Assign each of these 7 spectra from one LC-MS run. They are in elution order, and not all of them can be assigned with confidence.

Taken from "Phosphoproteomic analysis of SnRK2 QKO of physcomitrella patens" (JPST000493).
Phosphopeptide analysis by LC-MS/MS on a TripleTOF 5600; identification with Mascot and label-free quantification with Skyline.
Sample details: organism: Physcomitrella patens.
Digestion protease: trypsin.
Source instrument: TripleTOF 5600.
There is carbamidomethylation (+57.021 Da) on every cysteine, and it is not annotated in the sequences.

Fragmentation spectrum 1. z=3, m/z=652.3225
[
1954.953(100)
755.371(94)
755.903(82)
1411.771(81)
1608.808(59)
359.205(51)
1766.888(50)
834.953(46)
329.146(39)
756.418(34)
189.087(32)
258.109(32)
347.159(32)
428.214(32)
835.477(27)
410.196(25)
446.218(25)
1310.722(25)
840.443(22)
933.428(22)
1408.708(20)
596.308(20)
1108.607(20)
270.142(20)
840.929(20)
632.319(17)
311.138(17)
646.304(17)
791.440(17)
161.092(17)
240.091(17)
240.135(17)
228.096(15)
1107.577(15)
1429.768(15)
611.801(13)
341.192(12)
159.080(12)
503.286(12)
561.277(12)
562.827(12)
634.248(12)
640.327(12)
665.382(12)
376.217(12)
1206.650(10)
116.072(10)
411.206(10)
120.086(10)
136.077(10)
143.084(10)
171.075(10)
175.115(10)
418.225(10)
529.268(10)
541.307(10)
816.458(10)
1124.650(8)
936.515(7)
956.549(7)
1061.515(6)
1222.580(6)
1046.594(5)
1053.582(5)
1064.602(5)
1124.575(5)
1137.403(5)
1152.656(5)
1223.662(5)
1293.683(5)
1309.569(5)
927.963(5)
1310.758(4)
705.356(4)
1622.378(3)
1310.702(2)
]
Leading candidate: TSSAVTSVTASLRPAS[Phospho]PSR (prob. 0.95)
Calculated monoisotopic mass: 1953.9521 Da; Precursor error: -3.3 ppm
Labelled peaks: 161.092 a2, 171.075 b2-H2O, 189.087 b2, 258.109 b3-H2O, 329.146 b4-H2O, 341.192 y3-H2O, 347.159 b4, 359.205 y3, 428.214 b5-H2O, 446.218 b5, 529.268 b6-H2O, 561.277 y10²⁺, 596.308 y6-H3PO4, 611.801 y11²⁺, 755.371 y14²⁺, 791.440 y16-H3PO4²⁺, 834.953 y17-H3PO4²⁺, 840.443 y16²⁺, 1222.580 y11, 1223.662 y12-H3PO4, 1310.722 y13-H3PO4, 1408.708 y13, 1411.771 b15-H2O, 1429.768 b15, 1608.808 y15, 1766.888 y17, 1954.953 parent

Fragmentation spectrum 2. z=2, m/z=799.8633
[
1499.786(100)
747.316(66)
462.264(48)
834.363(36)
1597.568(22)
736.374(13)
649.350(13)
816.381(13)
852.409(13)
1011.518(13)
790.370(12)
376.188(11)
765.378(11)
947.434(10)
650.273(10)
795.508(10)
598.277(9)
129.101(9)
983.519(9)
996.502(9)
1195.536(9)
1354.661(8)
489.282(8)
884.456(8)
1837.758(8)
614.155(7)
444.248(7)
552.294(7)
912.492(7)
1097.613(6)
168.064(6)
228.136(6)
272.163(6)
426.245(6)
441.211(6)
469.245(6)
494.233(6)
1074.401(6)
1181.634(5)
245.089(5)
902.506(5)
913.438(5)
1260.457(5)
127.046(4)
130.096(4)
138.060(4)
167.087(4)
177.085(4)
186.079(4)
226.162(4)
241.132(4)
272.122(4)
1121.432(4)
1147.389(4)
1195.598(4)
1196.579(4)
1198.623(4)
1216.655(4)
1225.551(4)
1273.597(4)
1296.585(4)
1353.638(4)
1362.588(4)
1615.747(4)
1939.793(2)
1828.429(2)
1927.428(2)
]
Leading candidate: AGSSTTFLSPPNS[Phospho]PR (prob. 0.90)
Calculated monoisotopic mass: 1597.7138 Da; Precursor error: -1.1 ppm
Labelled peaks: 552.294 y5-H3PO4, 598.277 y10²⁺, 649.350 y6-H3PO4, 650.273 y5, 736.374 y7-H3PO4, 747.316 y6, 765.378 b8, 834.363 y7, 852.409 b9, 947.434 y8, 1195.536 y10, 1198.623 y11-H3PO4, 1296.585 y11

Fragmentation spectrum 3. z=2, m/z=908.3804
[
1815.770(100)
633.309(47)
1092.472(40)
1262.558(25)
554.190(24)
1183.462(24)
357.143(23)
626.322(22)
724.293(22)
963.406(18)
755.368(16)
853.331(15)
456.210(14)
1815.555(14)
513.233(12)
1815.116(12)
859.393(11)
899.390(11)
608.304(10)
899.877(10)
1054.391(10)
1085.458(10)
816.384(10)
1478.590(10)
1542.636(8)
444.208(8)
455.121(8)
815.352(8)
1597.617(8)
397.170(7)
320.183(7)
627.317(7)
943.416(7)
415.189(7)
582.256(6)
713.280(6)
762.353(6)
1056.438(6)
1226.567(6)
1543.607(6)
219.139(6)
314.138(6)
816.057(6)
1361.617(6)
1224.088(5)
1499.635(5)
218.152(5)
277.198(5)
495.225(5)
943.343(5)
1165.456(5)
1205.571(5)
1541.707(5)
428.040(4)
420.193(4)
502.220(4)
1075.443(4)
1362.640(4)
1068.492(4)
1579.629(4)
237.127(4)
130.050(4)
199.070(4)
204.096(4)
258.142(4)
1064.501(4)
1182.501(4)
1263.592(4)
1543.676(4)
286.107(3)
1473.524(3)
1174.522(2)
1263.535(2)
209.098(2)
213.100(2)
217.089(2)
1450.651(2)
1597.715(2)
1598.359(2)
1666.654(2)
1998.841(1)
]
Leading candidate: S[Phospho]ESAVGIESNEPSETSL (prob. 0.55); alternatively SES[Phospho]AVGIESNEPSETSL (prob. 0.40)
These differ only in where the modification sits.
Labelled peaks for the leading candidate: 199.070 b2-H3PO4, 286.107 b3-H3PO4, 320.183 y3, 357.143 b4-H3PO4, 444.208 int(IESN), 455.121 b4, 456.210 b5-H3PO4, 513.233 b6-H3PO4, 554.190 b5, 626.322 b7-H3PO4, 633.309 y6, 724.293 b7, 755.368 b8-H3PO4, 762.353 y7, 853.331 b8, 859.393 parent-H3PO4²⁺, 899.390 parent-H2O²⁺, 899.877 parent-NH3²⁺, 1054.391 b10, 1075.443 y10-NH3, 1085.458 b11-H3PO4, 1092.472 y10, 1165.456 b11-H2O, 1183.462 b11, 1205.571 y11, 1262.558 y12, 1361.617 y13, 1478.590 b14-H2O, 1499.635 b15-H3PO4, 1579.629 b15-H2O, 1597.617 b15, 1666.654 b16-H2O

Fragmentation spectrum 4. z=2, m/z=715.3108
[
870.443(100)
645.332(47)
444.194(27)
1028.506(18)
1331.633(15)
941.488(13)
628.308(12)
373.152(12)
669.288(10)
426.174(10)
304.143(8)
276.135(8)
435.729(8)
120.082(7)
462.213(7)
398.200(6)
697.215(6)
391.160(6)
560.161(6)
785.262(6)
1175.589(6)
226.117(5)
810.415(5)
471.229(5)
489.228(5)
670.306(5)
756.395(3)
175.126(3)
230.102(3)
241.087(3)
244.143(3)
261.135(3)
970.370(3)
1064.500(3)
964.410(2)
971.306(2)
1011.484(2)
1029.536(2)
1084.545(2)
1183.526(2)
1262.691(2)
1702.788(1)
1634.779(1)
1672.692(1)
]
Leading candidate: S[Phospho]SFSAPQPPFER (prob. 0.65); alternatively SS[Phospho]FSAPQPPFER (prob. 0.25)
These differ only in where the modification sits.
Labelled peaks for the leading candidate: 120.082 imm. F, 226.117 int(PQ), 391.160 b4-H3PO4, 435.729 y7²⁺, 628.308 y5-NH3, 645.332 y5, 870.443 y7, 941.488 y8, 1011.484 y9-NH3, 1028.506 y9, 1175.589 y10

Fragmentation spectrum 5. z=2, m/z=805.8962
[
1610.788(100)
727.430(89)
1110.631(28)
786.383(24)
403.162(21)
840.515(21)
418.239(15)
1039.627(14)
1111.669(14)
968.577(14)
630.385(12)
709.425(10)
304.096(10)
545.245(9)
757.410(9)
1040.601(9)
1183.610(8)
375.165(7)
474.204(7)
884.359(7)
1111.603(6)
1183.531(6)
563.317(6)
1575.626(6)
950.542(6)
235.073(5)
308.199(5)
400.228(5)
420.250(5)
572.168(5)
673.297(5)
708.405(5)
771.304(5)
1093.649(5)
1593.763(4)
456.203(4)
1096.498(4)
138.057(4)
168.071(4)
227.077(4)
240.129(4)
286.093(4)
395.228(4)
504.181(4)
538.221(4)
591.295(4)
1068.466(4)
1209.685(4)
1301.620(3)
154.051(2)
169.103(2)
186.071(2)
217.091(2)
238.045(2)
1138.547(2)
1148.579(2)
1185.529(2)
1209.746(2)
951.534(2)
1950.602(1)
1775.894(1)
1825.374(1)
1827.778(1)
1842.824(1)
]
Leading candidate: SM[Oxidation]S[Phospho]VAAQLPPLSSVK (prob. 0.90); alternatively S[Phospho]M[Oxidation]SVAAQLPPLSSVK (prob. 0.05)
These differ only in where the modification sits.
Calculated monoisotopic mass: 1609.7787 Da; Precursor error: -0.5 ppm
Labelled peaks for the leading candidate: 235.073 b2, 304.096 b3-H3PO4, 308.199 int(LPP), 395.228 int(PPLS), 403.162 b4-H3PO4, 420.250 y4, 474.204 b5-H3PO4, 545.245 b6-H3PO4, 572.168 b5, 630.385 y6, 673.297 b7-H3PO4, 709.425 y7-H2O, 727.430 y7, 786.383 b8-H3PO4, 840.515 y8, 884.359 b8, 951.534 y9-NH3, 968.577 y9, 1039.627 y10, 1110.631 y11, 1610.788 parent

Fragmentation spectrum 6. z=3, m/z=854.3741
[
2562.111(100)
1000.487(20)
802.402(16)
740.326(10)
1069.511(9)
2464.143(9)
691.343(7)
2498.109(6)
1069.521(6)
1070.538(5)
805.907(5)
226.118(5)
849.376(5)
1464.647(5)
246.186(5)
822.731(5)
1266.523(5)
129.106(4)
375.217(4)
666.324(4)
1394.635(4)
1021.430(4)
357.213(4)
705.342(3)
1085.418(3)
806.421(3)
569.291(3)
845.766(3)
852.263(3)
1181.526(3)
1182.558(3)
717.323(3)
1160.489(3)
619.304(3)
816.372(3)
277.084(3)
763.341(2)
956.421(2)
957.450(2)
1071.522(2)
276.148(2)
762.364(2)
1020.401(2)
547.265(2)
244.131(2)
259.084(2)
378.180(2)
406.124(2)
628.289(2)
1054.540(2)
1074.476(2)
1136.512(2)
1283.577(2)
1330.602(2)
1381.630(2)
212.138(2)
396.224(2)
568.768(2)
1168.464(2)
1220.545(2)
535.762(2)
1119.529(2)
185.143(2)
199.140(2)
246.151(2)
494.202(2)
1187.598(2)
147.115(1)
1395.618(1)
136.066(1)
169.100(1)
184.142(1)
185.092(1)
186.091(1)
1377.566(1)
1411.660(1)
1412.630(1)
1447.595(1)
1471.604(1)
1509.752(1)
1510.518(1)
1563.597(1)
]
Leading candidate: DKLEM[Oxidation]EEEVM[Oxidation]KS[Phospho]PTPSAGDEVK (prob. 0.98)
Calculated monoisotopic mass: 2560.0962 Da; Precursor error: +1.7 ppm
Labelled peaks: 147.115 y1, 226.118 b2-H2O, 244.131 b2, 246.186 y2, 357.213 b3, 375.217 y3, 494.202 int(KS[Phospho]PT), 547.265 y5, 569.291 b5-CH4SO, 705.342 y7, 802.402 y8, 956.421 b8-CH4SO, 1000.487 y10, 1020.401 b8, 1069.521 y11-H3PO4, 1085.418 b19-NH3²⁺, 1266.523 b10, 1377.566 b11-NH3, 1394.635 b11

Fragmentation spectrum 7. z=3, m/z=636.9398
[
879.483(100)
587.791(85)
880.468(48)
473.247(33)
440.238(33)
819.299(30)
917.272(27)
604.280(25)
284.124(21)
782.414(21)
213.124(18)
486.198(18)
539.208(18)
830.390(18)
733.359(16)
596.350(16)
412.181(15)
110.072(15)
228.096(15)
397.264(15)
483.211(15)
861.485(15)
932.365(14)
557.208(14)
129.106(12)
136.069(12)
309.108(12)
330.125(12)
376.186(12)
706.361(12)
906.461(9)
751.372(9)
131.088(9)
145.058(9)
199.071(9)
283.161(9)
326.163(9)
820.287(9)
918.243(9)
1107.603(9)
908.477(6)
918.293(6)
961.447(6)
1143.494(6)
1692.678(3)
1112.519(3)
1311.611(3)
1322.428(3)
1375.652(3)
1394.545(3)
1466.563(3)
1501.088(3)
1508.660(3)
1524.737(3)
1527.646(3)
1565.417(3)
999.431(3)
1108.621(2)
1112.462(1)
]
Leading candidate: TGS[Phospho]EEAM[Oxidation]DIPADQALHK (prob. 0.50); alternatively T[Phospho]GSEEAM[Oxidation]DIPADQALHK (prob. 0.40)
These differ only in where the modification sits.
Labelled peaks for the leading candidate: 110.072 imm. H, 228.096 b3-H3PO4, 284.124 int(PAD), 412.181 int(PADQ), 440.238 y8²⁺, 596.350 y5, 604.280 parent-H3PO4³⁺, 782.414 y7, 819.299 b8-H3PO4, 879.483 y8, 917.272 b8, 932.365 b9-H3PO4, 1527.646 b15-H3PO4